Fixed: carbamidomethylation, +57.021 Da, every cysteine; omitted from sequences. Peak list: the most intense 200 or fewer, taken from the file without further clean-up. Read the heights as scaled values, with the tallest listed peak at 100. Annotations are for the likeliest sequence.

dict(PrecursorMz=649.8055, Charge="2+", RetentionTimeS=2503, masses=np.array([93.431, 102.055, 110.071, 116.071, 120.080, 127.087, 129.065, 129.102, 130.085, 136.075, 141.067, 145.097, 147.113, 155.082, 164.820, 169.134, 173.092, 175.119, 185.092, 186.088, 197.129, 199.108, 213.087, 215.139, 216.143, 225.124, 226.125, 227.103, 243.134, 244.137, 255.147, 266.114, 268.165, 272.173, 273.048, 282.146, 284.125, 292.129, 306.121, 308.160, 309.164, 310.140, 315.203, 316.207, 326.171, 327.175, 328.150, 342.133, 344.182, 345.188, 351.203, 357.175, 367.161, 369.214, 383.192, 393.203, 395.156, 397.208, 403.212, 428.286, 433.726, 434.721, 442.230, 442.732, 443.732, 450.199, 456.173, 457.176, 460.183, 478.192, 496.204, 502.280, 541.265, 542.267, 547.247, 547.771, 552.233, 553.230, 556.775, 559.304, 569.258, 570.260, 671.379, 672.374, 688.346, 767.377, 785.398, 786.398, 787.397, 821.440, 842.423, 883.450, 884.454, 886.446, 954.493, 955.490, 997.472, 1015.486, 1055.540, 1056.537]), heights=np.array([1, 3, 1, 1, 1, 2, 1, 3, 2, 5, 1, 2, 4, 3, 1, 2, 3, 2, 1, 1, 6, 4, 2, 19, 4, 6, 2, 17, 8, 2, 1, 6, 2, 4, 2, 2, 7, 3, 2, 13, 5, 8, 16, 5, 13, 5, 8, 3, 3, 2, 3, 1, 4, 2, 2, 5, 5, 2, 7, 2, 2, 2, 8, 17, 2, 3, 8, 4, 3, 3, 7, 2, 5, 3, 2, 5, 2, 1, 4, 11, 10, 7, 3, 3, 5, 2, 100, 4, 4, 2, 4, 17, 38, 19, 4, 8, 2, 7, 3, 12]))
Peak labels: 102.055: a1; 175.119: y1; 255.147: y2-NH3; 266.114: b3-H2O; 272.173: y2; 284.125: b3; 310.140: int(PET-H2O); 328.150: int(PET); 383.192: int(PEGV); 393.203: y7 2+; 395.156: b4-H2O; 403.212: y3; 434.721: y8-H2O 2+; 496.204: b5-H2O; 502.280: y4; 547.771: y10-H2O 2+; 556.775: y10 2+; 559.304: y5; 688.346: y6; 785.398: y7; 786.398: y7 isotope; 787.397: y7 2nd isotope; 886.446: y8; 997.472: y9-H2O; 1015.486: y9
Best candidate: EGPETPEGVMPR
Match confidence: 0.99
Formula: C54H87N15O20S
Calculated monoisotopic mass: 1297.5973 Da
Precursor mass error: -0.6 ppm
Bonds covered: 10 of 11
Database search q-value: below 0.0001
Organism: Toxoplasma gondii
Observed mass: 1297.596 Da
Stretches of unproven order: E1-G2

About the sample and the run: The sample was obtained from Toxoplasma gondii ME49. Sample details: strain: ME49; extract: in-gel tryptic digest. Proteolysis was carried out with trypsin. The peptides were measured on Orbitrap Eclipse.